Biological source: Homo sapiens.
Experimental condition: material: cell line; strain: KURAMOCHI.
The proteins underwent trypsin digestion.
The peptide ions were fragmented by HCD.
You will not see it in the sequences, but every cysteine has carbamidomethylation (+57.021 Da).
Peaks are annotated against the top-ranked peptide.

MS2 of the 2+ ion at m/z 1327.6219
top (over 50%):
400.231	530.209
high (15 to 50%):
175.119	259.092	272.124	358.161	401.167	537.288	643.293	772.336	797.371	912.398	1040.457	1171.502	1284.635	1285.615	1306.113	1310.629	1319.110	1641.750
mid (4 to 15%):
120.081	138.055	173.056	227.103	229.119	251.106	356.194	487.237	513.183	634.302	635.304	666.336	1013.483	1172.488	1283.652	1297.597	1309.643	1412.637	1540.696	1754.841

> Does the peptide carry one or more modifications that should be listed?
Modified: yes (carbamylation on the N-terminus).

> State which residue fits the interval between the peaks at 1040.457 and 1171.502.
The spacing of 131.045 matches methionine (M), whose residue mass is 131.040.

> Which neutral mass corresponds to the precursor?
2653.229 Da, where the mass equals 2 times (m/z − 1.00728).

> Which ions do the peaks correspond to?
173.056 b1
175.119 y1
229.119 int(VE)
259.092 int(EE)
272.124 b2
358.161 int(VEE)
400.231 y3
401.167 b3
530.209 b4
537.288 y4
643.293 b5
666.336 y5
772.336 b6
797.371 y6
912.398 y7
1013.483 b8
1040.457 y8
1171.502 y9
1319.110 prec-NH3²⁺
1412.637 y11
1540.696 y12
1641.750 y13
1754.841 y14

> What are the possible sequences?
(+43.01)-EVEELEQLTQQLMQDMEHPQR (confidence 99%)

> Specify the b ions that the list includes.
b1, b2, b3, b4, b5, b6 and b8.